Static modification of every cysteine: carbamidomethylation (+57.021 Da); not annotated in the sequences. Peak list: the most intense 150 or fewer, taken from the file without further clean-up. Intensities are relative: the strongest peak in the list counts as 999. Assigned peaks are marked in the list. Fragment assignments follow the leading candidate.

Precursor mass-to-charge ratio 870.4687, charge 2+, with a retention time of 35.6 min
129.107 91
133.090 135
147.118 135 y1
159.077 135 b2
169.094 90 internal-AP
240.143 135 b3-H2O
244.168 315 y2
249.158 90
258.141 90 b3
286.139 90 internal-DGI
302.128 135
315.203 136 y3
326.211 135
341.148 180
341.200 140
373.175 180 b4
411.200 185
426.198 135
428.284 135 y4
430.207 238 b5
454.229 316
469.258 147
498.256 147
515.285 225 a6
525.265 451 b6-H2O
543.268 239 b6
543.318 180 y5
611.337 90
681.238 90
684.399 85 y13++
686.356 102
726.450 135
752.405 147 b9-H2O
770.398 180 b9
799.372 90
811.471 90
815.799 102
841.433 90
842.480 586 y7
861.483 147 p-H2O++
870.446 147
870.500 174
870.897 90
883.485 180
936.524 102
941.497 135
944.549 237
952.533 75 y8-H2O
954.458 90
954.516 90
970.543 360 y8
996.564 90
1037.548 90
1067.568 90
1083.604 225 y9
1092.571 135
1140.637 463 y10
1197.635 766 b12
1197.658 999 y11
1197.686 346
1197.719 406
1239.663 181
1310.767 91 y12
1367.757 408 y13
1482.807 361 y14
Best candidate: ASVDGIGGLQWIDLAPK (99%)
Elemental formula: C79H126N20O24
Monoisotopic mass: 1738.9254 Da
Precursor mass error: -1.5 ppm
Matched intensity: 60%
Bond coverage: 14 of 16
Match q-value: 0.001
Precursor neutral mass: 1738.923 Da

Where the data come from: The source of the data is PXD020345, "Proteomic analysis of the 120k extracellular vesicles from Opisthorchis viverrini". Sample source (organism): Opisthorchis viverrini. Digest: trypsin. The spectra were recorded on TripleTOF 6600.